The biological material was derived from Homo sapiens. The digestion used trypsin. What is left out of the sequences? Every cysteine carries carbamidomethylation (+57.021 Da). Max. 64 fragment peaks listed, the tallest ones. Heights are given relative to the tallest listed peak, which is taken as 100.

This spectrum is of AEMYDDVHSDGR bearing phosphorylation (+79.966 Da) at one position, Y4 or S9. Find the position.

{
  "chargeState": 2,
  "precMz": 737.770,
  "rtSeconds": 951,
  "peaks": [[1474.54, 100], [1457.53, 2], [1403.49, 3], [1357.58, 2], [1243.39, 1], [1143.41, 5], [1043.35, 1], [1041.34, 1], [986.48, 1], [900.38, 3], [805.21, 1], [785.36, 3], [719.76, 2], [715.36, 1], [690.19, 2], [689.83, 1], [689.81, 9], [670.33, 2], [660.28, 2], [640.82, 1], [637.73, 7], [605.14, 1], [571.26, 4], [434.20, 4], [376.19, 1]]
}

Localized to Y4: AEMY[+79.9663]DDVHSDGR. Ion evidence (y4 at 434.20, y5 at 571.26 and y7 at 785.36) fits Y4, not S9.

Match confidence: confident
Annotated peaks: 434.20: y4; 571.26: y5; 605.14: internal-MY[+79.9663]DD; 637.73: y10(2+); 670.33: y6; 690.19: b5; 785.36: y7; 805.21: b6; 900.38: y8; 1041.34: b8; 1143.41: y9; 1243.39: b10; 1403.49: y11; 1474.54: parent